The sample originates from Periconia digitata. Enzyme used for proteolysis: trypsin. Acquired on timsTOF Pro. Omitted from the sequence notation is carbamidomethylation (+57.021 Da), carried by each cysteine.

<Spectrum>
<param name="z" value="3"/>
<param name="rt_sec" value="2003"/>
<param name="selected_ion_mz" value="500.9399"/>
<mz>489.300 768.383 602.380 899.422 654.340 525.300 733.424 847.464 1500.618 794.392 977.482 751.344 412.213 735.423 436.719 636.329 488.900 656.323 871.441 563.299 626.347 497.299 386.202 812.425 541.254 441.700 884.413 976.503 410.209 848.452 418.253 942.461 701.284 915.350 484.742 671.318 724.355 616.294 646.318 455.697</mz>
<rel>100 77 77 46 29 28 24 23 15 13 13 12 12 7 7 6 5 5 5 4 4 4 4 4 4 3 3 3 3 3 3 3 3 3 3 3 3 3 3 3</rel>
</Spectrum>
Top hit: KDPAIENMIAALSK
Match confidence: probable
Elemental formula: C65H113N17O21S | Precursor error: -2.6 ppm | Intensity explained: 75% | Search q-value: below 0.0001 | Protein match: Plasma membrane ATPase (PDIGIT_LOCUS4221, A0A9W4U9B9) | Stretches of unproven order: K1-A4, A10-K14
Ion assignments: {"489.30": "y5", "602.38": "y6", "733.42": "y7", "847.46": "y8", "976.50": "y9", "412.21": "b4", "525.30": "b5", "654.34": "b6", "768.38": "b7", "899.42": "b8", "636.33": "b6-H2O", "441.70": "b8-NH3++", "626.35": "a6"}